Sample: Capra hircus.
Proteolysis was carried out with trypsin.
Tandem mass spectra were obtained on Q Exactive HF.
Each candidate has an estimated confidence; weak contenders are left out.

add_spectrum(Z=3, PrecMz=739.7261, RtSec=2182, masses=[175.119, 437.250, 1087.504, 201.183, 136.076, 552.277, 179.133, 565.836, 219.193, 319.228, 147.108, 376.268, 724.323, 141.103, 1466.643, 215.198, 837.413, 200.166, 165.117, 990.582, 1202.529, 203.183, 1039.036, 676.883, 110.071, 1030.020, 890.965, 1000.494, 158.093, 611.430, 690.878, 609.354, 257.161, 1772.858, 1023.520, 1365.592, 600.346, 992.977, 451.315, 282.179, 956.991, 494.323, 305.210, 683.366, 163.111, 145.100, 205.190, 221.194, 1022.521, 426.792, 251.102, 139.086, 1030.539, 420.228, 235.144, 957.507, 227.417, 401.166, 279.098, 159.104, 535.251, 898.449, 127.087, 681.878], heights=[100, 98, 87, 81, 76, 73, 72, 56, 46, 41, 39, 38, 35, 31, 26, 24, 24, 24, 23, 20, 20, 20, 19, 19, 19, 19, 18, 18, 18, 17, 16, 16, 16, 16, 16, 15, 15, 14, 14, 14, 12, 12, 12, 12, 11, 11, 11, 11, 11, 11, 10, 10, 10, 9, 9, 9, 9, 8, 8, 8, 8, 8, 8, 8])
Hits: no reliable match